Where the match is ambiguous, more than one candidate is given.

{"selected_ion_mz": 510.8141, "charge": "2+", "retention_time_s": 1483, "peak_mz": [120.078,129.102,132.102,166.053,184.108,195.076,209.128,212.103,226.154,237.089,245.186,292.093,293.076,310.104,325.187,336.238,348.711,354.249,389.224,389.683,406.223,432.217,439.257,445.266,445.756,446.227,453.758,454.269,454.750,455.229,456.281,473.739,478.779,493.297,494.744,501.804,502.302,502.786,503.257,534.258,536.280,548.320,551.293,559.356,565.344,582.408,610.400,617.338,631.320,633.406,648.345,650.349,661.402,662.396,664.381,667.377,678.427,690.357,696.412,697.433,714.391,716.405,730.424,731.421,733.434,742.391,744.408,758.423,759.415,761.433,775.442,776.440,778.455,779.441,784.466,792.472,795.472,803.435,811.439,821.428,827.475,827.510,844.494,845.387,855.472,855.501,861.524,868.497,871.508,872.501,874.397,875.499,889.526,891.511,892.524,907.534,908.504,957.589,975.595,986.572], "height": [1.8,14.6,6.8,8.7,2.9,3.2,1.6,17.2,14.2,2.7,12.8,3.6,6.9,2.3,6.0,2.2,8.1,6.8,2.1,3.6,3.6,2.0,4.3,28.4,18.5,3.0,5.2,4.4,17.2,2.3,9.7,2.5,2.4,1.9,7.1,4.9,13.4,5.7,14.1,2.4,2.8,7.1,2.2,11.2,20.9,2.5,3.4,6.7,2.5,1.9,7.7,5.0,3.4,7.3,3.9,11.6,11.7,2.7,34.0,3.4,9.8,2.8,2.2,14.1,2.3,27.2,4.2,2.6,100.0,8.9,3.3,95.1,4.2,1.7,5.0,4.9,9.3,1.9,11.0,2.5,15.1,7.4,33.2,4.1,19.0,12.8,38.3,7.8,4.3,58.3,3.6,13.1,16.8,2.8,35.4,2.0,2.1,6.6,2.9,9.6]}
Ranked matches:
1. KPKPNPNLL (prob. 0.99)
Formula: C47H81N13O12
Mass error: +0.9 ppm
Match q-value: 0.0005
Protein: 2-oxoisovalerate dehydrogenase subunit alpha, mitochondrial (BCKDHA, P12694)
Stretches of unproven order: P4-N5
Fragment ions:
mz,ion
132.102,y1
184.108,int(PN-CO)
209.128,b2-NH3
212.103,int(PN)
226.154,b2
245.186,y2
325.187,int(PNL)
336.238,b3-H2O
354.249,b3
439.257,y4-NH3
445.266,b8^2
456.281,y4
501.804,precursor-H2O^2
502.302,precursor-NH3^2
536.280,int(PNPNL)
548.320,b5-NH3
565.344,b5
648.345,int(PKPNPN)
650.349,y6-NH3
662.396,b6
667.377,y6
758.423,b7-H2O
759.415,b7-NH3
776.440,b7
795.472,y7
861.524,a8
871.508,b8-H2O
872.501,b8-NH3
875.499,y8-NH3
889.526,b8
892.524,y8

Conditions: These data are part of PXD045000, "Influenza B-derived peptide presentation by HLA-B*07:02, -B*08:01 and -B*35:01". The analysed material came from Homo sapiens. The sample: strain: C1R.B*07:02; material: B-lymphoblastoid cells; genotype: transfected with HLA-B*07:02; treatment: uninfected; extract: HLA class I peptides immunopurified with W6/32 antibody; fraction: pool 3. Digestion: none; peptides measured without protease treatment. Instrument | Q Exactive.